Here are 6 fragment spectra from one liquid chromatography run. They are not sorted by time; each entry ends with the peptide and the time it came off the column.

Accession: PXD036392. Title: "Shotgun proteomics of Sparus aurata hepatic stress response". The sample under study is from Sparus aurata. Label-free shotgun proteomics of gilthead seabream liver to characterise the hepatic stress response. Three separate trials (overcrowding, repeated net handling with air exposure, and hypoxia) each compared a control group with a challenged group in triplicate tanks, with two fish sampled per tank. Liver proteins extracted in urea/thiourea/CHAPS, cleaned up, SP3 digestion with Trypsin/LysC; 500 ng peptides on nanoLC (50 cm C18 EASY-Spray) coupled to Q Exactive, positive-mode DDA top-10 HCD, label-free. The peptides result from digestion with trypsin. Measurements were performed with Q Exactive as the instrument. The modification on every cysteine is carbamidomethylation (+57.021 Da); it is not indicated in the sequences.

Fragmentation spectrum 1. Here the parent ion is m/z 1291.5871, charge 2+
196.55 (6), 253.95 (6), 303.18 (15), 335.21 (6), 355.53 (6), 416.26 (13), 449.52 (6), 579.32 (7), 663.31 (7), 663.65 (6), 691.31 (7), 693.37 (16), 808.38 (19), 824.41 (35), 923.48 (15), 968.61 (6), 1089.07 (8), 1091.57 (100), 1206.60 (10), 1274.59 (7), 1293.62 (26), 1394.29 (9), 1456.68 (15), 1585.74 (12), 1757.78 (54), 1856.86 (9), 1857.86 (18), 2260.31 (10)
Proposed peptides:
#1 LENGPTNVGDEYSDPAVMNYLGAR | 0.90
Peak labels: 303.18 y3, 416.26 y4, 579.32 y5, 693.37 y6, 808.38 b8-NH3, 824.41 y7, 923.48 y8, 1091.57 y10, 1206.60 y11, 1293.62 y12, 1456.68 y13, 1585.74 y14, 1757.78 y16, 1856.86 y17, 1857.86 y17 M+1
Recorded at 115.1 min

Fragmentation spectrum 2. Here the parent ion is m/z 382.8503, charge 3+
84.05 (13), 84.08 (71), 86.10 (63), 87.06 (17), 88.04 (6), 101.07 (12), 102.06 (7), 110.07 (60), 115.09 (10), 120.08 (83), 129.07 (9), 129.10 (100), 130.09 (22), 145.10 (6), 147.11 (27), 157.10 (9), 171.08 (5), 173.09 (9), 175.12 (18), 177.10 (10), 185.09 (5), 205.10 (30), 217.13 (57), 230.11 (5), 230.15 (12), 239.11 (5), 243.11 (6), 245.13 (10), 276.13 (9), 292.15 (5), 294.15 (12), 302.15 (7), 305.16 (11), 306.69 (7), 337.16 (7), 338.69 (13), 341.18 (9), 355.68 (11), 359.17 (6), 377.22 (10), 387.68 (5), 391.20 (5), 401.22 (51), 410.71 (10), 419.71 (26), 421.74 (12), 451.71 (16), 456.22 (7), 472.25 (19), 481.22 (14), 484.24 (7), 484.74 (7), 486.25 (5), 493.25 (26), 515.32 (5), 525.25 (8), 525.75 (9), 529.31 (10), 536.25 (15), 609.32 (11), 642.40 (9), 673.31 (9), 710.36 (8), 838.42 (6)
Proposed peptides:
#1 PFGATHNQM(+15.99)K | 0.99
Peak labels: 84.05 imm Q-NH3, 84.08 imm K-NH3, 87.06 imm N, 101.07 imm Q, 110.07 imm H, 120.08 imm F, 129.10 y1-H2O, 130.09 y1-NH3, 147.11 y1, 217.13 a2, 230.11 int GAT, 230.15 y2-CH4SO, 245.13 b2, 276.13 int FGA, 294.15 y2, 302.15 b3, 305.16 y5-CH4SO++, 337.16 y5++, 355.68 y6-CH4SO++, 387.68 y6++, 419.71 y8-CH4SO++, 451.71 y8++, 456.22 b5-H2O, 472.25 y4-CH4SO, 481.22 int THNQ, 493.25 y9-CH4SO++, 525.25 y9++, 525.75 y9++ M+1, 536.25 y4, 609.32 y5-CH4SO, 673.31 y5, 710.36 y6-CH4SO, 838.42 y8-CH4SO
Recorded at 19.5 min

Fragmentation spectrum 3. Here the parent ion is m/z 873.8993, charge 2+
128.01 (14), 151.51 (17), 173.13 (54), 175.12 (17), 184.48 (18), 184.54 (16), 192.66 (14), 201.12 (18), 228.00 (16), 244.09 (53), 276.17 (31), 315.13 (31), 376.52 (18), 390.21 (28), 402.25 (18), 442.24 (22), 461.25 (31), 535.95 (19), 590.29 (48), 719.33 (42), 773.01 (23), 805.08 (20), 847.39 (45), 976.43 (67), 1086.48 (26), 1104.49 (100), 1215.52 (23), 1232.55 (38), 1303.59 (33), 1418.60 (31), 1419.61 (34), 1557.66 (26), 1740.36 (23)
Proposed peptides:
#1 SLQDAQQEQEEANTR | 0.99
Peak labels: 173.13 a2, 175.12 y1, 201.12 b2, 244.09 int QD, 276.17 y2, 315.13 int QDA, 390.21 y3, 461.25 y4, 590.29 y5, 719.33 y6, 847.39 y7, 976.43 y8, 1086.48 y9-H2O, 1104.49 y9, 1215.52 y10-NH3, 1232.55 y10, 1303.59 y11, 1418.60 y12, 1419.61 y12 M+1
Recorded at 25.0 min

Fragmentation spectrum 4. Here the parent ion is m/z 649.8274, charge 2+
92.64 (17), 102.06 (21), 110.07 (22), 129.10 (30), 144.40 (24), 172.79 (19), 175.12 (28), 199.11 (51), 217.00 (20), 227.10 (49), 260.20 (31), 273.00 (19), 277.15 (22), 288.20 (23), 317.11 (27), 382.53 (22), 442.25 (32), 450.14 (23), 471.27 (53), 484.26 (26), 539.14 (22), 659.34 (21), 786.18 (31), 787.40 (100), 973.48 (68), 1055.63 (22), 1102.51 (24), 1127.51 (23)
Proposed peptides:
#1 VPEWGASTPGAAR | 0.99
Peak labels: 102.06 imm E, 175.12 y1, 471.27 y5, 659.34 y7, 787.40 y9, 973.48 y10, 1102.51 y11
Recorded at 50.1 min

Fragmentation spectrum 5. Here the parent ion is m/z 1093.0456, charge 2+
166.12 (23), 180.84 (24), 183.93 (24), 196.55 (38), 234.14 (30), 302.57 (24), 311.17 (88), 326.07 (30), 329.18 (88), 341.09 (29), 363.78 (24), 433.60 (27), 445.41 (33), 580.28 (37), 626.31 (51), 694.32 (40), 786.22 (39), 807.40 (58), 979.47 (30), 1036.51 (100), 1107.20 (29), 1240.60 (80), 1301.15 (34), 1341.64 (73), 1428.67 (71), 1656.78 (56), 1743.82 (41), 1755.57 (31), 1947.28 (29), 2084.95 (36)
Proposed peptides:
#1 ISQISDLSTGFGTALNSMQSK | 0.99
Peak labels: 234.14 y2, 311.17 b3-H2O, 329.18 b3, 580.28 y5, 626.31 b6-H2O, 694.32 y6, 807.40 y7, 1036.51 y10, 1240.60 y12, 1341.64 y13, 1428.67 y14, 1656.78 y16, 1743.82 y17
Recorded at 121.6 min

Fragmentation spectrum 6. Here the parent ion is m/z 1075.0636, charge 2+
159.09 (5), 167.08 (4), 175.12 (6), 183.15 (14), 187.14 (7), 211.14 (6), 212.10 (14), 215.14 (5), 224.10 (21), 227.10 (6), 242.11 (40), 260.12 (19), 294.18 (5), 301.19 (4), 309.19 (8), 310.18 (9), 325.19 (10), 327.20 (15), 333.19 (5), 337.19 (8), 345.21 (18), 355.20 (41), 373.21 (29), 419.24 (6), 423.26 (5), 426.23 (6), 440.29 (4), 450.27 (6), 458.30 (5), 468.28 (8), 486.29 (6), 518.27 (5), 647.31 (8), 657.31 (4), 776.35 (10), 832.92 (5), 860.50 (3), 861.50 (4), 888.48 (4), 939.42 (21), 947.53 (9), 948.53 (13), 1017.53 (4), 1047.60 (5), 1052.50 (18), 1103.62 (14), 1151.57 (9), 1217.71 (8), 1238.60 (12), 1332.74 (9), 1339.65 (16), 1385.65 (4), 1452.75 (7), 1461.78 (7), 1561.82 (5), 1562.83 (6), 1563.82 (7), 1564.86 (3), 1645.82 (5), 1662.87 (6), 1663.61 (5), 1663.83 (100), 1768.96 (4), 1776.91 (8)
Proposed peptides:
#1 GTTIIPNLTSVLYEEGQWK | 0.99
Peak labels: 159.09 imm W, 183.15 int IP-CO, 187.14 int TI-CO, 211.14 int IP, 212.10 int PN, 215.14 int TI, 242.11 b3-H2O, 260.12 b3, 325.19 int IPN, 333.19 y2, 345.21 a4, 355.20 b4-H2O, 373.21 b4, 426.23 int PNLT, 458.30 a5, 468.28 b5-H2O, 486.29 b5, 518.27 y4, 647.31 y5, 776.35 y6, 939.42 y7, 1052.50 y8, 1151.57 y9, 1238.60 y10, 1339.65 y11, 1452.75 y12, 1645.82 y14-H2O, 1663.83 y14, 1776.91 y15
Likely interfering peptide: SGEPITTEDLGVSGALTVLMR (2+, m/z 1073.56): 175.12 y1, 419.24 y3, 860.50 y8, 947.53 y9, 1103.62 y11, 1561.82 y15, 1662.87 y16
Recorded at 143.3 min